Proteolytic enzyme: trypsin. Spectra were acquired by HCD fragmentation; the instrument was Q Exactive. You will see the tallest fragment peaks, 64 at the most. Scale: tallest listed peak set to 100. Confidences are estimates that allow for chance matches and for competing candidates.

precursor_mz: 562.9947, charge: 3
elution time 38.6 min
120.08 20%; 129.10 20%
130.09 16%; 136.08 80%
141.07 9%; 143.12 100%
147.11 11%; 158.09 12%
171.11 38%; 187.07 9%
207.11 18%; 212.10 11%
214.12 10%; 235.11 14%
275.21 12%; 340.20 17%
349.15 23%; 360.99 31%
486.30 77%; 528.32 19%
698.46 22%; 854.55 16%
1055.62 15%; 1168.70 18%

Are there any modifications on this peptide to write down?
Negative.

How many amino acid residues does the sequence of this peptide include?
16 amino acid residues.

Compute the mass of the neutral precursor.
Take the m/z, subtract 1.00728, multiply what remains by 3, and you get 1685.962 Da.

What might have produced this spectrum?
{"AVNAYLNSGVVLPNKK": "high, 99%"}

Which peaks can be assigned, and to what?
ion	m/z
y1	147.11
y2	275.21
y4	486.30
y6	698.46
y8	854.55
y10	1055.62
y10^2+	528.32
y11	1168.70
b2	171.11
y1-18	129.10
y1-17	130.09
a2	143.12
internal AY-28	207.11
internal PN	212.10
internal VN	214.12
internal AY	235.11
internal PNK	340.20
internal NAY	349.15
imm(Y)	136.08

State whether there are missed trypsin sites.
Cleavage was missed after K15, for a total of 1.